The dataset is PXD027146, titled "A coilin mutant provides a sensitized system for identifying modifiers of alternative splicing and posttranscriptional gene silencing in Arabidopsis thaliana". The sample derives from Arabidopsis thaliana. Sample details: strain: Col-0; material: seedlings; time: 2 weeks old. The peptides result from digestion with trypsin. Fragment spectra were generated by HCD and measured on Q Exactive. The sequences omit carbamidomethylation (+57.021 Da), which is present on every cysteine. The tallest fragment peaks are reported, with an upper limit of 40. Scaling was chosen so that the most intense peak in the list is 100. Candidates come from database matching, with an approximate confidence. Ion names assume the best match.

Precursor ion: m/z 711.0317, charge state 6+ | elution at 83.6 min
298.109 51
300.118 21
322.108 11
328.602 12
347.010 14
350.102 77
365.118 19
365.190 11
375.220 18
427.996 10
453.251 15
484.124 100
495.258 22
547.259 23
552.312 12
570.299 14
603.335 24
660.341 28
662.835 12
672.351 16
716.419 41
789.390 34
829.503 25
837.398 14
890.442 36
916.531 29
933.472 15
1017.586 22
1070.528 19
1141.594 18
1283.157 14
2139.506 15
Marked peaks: 375.220 y3 +VEK | 603.335 y5 +EV | 716.419 y6 +I | 829.503 y7 +L | 916.531 y8 +S | 1017.586 y9 +T | 547.259 b4 | 660.341 b5 +I | 789.390 b6 +E | 890.442 b7 +T | 570.299 b10-H2O^2 | 662.835 b12-H2O^2 | 1283.157 b24-NH3^2 | 300.118 internal-PSD | 552.312 internal-PGLANV
Shortlist:
#1 FRQDIETPGLANVAATVMNLHGFVAPSDYETSLIEVVEK - 0.90
Modified residues: none | Formula: C190H298N48O61S | Calculated mass: 4260.1413 Da | Precursor error: +1.2 ppm | Bonds covered: 10 of 38 | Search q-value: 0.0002 | Neutral mass: 4260.147 Da